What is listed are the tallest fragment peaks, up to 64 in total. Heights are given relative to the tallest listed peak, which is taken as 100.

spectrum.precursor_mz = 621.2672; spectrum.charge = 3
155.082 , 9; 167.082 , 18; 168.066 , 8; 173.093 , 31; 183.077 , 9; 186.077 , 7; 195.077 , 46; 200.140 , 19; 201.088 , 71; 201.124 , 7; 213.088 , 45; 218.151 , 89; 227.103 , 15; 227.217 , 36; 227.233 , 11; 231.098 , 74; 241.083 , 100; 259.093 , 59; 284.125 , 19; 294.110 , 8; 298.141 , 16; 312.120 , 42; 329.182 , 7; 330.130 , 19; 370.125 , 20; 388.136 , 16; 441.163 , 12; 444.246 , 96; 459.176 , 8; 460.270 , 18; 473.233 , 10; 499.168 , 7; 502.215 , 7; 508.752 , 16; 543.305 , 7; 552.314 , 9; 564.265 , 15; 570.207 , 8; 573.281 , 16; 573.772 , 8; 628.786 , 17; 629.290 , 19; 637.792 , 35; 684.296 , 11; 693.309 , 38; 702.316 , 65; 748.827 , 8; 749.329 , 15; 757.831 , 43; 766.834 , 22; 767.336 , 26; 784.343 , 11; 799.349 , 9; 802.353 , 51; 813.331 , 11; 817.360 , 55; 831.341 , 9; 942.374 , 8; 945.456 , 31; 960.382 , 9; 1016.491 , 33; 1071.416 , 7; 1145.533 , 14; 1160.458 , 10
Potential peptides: {"EEAEEEEAKDEEPEAK": "99%"}
PTMs: none | Formula: C75H116N18O37 | Theoretical neutral mass: 1860.7749 Da | Share of listed intensity explained: 73% | Backbone bonds with an ion: 11 of 15 | Protein: Calnexin (canx, F1QKS4) | Measured neutral mass: 1860.780 Da | Residues whose order the peaks leave open: P13-E14, A15-K16
Peak annotations:
* 241.08 = b2-H2O
* 444.25 = y4
* 218.15 = y2
* 231.10 = a2
* 201.09 = internal EA
* 259.09 = b2
* 817.36 = y7
* 802.35 = y14++
* 757.83 = y13-H2O++
* 312.12 = b3-H2O
* 693.31 = y12-H2O++
* 637.79 = y11++
* 1016.49 = y9
* 173.09 = internal EA-CO
* 945.46 = y8
* 767.34 = y13++ 13C
* 766.83 = y13++
* 370.13 = internal EEE-H2O
* 200.14 = y2-H2O
* 330.13 = b3
* 629.29 = y11-H2O++ 13C
* 628.79 = y11-H2O++
* 298.14 = internal PEA
* 508.75 = y9++
* 388.14 = internal EEE
* 564.27 = y10-H2O++
* 227.10 = internal EP
* 1145.53 = y10
* 441.16 = b4-H2O
* 1160.46 = b10
* 473.23 = y8++
* 799.35 = y7-H2O
* 183.08 = internal EA-H2O
* 570.21 = b5-H2O
* 459.18 = b4
* 329.18 = y3-H2O
* 502.22 = internal KDEE
* 201.12 = y2-NH3

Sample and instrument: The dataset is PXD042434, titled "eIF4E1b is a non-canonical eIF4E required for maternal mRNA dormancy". The material is from Danio rerio. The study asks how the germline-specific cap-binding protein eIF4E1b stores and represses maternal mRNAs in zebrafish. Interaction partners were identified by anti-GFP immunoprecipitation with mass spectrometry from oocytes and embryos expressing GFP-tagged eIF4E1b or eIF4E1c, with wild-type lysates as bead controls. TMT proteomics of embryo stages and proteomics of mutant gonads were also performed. Enzymatic digestion was performed using trypsin. Dissociation method: HCD.